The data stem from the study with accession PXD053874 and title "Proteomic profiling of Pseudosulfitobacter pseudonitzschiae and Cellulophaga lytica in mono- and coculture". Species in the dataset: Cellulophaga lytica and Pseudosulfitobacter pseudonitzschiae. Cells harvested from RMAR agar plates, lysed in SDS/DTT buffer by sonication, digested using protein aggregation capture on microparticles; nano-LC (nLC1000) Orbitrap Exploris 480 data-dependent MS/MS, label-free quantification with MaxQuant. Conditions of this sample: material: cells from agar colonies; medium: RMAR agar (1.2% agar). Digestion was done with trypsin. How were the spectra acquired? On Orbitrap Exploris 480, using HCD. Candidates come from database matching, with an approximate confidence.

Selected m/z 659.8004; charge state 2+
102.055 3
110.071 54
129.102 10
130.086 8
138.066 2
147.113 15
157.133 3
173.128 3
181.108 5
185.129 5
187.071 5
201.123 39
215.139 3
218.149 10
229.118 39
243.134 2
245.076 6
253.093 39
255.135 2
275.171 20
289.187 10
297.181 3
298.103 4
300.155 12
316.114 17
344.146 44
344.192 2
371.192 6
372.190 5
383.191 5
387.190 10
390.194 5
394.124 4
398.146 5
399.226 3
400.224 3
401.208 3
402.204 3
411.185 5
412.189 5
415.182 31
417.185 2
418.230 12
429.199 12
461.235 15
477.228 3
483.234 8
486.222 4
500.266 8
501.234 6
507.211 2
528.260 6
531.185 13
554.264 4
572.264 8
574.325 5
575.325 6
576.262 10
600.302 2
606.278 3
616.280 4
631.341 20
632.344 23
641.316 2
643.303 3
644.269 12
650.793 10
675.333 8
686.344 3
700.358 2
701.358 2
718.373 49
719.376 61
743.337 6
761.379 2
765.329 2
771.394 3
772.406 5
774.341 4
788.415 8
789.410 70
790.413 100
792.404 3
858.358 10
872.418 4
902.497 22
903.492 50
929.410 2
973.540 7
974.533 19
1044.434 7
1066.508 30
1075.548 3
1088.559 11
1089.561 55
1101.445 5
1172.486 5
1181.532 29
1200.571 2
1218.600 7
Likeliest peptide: HDYDIVDADGAK (firm, 99%)
Mods: none; Formula: C56H83N15O22; Error: +1.9 ppm; Share of listed intensity explained: 31%; Bond coverage: 10 of 11; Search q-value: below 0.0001; Protein: Aminomethyltransferase (gcvT, F0RH85); Observed mass: 1317.586 Da; Residues the ladder does not order: Y3-D4
Annotated peaks:
* 110.071 = imm(H)
* 129.102 = y1-H2O
* 130.086 = y1-NH3
* 147.113 = y1
* 201.123 = y2-NH3
* 218.149 = y2
* 253.093 = b2
* 275.171 = y3
* 372.190 = y4-H2O
* 390.194 = y4
* 394.124 = internal DYD
* 398.146 = b3-H2O
* 399.226 = internal IVDA
* 461.235 = y5
* 507.211 = internal DYDI
* 531.185 = b4
* 576.262 = y6
* 644.269 = b5
* 650.793 = parent-H2O++
* 675.333 = y7
* 743.337 = b6
* 771.394 = y8-NH3
* 788.415 = y8
* 858.358 = b7
* 929.410 = b8
* 1044.434 = b9
* 1066.508 = y10
* 1101.445 = b10
* 1172.486 = b11
* 1181.532 = y11
Probable co-eluting peptide: VEDALASGGVEAAK (2+), giving b2 229.118, y3 289.187, b3 344.146, b4 415.182, y4 418.230, y7 631.341, y8 718.373, y9 789.410, y10 902.497, y12 1088.559